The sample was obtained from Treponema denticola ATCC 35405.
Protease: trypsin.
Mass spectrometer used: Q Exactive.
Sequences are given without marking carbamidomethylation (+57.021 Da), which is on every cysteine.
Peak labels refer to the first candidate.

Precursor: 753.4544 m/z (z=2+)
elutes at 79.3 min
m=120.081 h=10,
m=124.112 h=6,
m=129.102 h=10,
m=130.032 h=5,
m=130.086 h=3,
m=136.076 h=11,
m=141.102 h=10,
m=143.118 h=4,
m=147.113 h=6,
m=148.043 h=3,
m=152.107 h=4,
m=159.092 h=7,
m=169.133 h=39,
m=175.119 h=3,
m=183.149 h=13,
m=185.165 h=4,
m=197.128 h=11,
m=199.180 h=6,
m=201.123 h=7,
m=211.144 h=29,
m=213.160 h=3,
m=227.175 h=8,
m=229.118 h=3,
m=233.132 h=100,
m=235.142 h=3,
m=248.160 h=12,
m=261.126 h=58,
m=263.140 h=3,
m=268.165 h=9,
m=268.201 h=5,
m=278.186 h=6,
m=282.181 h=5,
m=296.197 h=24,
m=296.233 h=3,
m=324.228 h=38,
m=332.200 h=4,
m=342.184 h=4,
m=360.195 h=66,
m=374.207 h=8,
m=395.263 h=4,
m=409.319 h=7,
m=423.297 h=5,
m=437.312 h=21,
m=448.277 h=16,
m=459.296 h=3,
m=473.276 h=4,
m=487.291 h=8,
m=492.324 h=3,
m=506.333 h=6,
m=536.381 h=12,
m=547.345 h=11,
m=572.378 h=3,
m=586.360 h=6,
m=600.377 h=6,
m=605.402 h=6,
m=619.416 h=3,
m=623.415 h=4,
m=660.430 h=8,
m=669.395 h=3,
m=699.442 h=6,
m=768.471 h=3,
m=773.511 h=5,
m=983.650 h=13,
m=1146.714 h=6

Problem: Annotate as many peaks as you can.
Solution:
y1+: 147.113
y2+: 248.160
y4+: 448.277
y5+: 547.345
y6+: 660.430
y7+: 773.511
y9+: 983.650
y9++: 492.324
y10+: 1146.714
b2+: 261.126
b3+: 360.195
y1-H2O+: 129.102
y1-NH3+: 130.086
b2-CH4SO+: 197.128
b3-CH4SO+: 296.197
b3-H2O+: 342.184
b6-CH4SO+: 669.395
a2+: 233.132
a3+: 332.200
internal PL-CO: 183.149
internal IV-CO: 185.165
internal LI-CO: 199.180
internal SI: 201.123
internal PL: 211.144
internal IV: 213.160
internal LI: 227.175
internal VY-CO: 235.142
internal VY: 263.140
internal PLI: 324.228
internal YPL: 374.207
internal PLII: 437.312
internal IVYP: 473.276
internal YPLI: 487.291
internal PLIIV: 536.381
internal PLIIVS: 623.415
Imm-Y: 136.076

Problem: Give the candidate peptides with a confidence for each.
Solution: M[+15.9949]IVYPLIIVSITK, probability 0.99

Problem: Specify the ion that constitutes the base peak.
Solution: Identity of m/z 233.132: a2+ - the first 2 residues (MI), charge 1+, minus CO.